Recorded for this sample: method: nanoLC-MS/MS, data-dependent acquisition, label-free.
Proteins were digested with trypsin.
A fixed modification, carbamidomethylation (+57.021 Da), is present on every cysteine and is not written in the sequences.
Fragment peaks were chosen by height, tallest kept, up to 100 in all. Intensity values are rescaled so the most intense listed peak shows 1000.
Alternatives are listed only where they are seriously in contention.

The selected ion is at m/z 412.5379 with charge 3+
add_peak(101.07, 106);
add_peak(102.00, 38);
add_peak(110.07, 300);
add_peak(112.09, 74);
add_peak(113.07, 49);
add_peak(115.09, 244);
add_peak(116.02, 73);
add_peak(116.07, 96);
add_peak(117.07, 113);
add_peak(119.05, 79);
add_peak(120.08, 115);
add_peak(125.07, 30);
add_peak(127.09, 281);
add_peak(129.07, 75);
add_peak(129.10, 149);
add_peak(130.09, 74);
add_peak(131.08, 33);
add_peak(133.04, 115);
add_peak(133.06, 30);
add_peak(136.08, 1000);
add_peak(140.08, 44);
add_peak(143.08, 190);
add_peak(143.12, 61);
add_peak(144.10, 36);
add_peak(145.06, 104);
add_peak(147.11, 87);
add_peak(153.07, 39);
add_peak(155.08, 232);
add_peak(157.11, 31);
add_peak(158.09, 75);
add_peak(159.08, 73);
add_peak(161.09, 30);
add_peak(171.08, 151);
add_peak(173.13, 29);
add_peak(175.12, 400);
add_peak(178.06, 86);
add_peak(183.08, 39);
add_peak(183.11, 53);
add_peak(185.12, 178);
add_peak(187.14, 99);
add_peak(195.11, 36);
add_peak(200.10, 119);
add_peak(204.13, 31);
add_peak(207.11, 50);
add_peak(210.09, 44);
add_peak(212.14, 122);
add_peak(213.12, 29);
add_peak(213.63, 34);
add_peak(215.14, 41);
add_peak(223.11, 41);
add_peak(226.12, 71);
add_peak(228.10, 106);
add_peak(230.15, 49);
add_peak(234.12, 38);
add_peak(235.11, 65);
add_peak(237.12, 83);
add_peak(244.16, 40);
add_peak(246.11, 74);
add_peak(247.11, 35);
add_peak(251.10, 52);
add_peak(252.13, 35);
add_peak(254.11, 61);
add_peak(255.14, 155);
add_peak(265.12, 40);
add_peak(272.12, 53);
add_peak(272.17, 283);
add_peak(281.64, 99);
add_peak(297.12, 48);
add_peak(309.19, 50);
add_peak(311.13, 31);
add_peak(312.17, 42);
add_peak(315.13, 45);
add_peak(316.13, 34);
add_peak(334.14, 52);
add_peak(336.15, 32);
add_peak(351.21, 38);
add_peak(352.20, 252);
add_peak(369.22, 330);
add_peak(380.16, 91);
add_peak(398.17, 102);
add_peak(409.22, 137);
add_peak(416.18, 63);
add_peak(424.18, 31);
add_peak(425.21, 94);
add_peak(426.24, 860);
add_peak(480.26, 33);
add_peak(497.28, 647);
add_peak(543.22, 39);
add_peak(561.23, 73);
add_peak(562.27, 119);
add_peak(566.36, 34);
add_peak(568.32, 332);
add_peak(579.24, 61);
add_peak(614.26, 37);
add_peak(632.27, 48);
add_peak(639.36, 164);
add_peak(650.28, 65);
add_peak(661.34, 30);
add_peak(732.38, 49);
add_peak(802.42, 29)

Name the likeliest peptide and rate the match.
1. SGTSTYAAAGPPR, secure, 99%

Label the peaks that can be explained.
101.07 -> int. AG-CO; 112.09 -> immonium R-NH3; 115.09 -> int. AA-CO; 117.07 -> a2; 127.09 -> int. GP-CO; 129.07 -> int. AG; 131.08 -> int. GT-CO; 136.08 -> immonium Y; 143.08 -> int. AA; 145.06 -> b2; 155.08 -> int. GP; 157.11 -> y1-H2O; 158.09 -> y1-NH3; 159.08 -> int. GT; 175.12 -> y1; 185.12 -> y3++; 195.11 -> int. PP; 200.10 -> int. AAG; 207.11 -> int. YA-CO; 213.63 -> y4++; 226.12 -> int. AGP; 228.10 -> b3-H2O; 235.11 -> int. YA; 237.12 -> int. TY-CO; 246.11 -> b3; 247.11 -> int. TY-H2O; 252.13 -> int. GPP; 255.14 -> y2-NH3; 265.12 -> int. TY; 272.17 -> y2; 315.13 -> b4-H2O; 336.15 -> int. TYA; 351.21 -> y3-H2O; 352.20 -> y3-NH3; 369.22 -> y3; 409.22 -> y4-NH3; 416.18 -> b5-H2O; 426.24 -> y4; 480.26 -> y5-NH3; 497.28 -> y5; 568.32 -> y6; 579.24 -> b6-H2O; 639.36 -> y7; 650.28 -> b7-H2O; 802.42 -> y8

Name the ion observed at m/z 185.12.
Peak m/z 185.12 -> y3++: the last 3 residues (PPR), charge 2+.

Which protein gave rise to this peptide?
Pro-epidermal growth factor (Egf, A0A1W2Q6M4), residues 35 to 47.

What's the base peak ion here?
Peak at m/z 136.08, assigned immonium Y: the immonium ion of tyrosine.

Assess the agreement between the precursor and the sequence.
From the calculated m/z, 412.5387, an error of -1.9 ppm follows.